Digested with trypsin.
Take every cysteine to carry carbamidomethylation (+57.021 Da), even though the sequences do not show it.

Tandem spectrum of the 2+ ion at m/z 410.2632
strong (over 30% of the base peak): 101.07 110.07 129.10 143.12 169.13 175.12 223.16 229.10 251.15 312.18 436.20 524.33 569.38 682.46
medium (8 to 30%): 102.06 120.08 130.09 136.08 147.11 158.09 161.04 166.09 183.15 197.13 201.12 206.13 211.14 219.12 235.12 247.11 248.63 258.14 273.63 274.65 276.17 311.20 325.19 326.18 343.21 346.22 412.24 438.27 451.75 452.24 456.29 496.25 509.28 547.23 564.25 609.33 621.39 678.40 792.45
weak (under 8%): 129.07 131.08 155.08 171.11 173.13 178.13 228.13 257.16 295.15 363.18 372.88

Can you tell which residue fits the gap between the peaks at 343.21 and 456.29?
The distance between the peaks is 113.08, which fits the residue mass of leucine or isoleucine (L/I), 113.08.

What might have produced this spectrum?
{"HLLLPAR": "99%"}

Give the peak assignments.
110.07: immonium H, 569.38: y5, 175.12: y1, 223.16: a2, 682.46: y6, 251.15: b2, 326.18: y3-NH3, 456.29: y4, 343.21: y3, 158.09: y1-NH3, 346.22: b3-H2O
Further peaks fit a co-eluting peptide: LPVQNGPIVHR (3+, m/z 410.58): 211.14: b2, 312.18: y2, 438.27: b4, 524.33: y4, 609.33: b6, 678.40: y6, 792.45: y7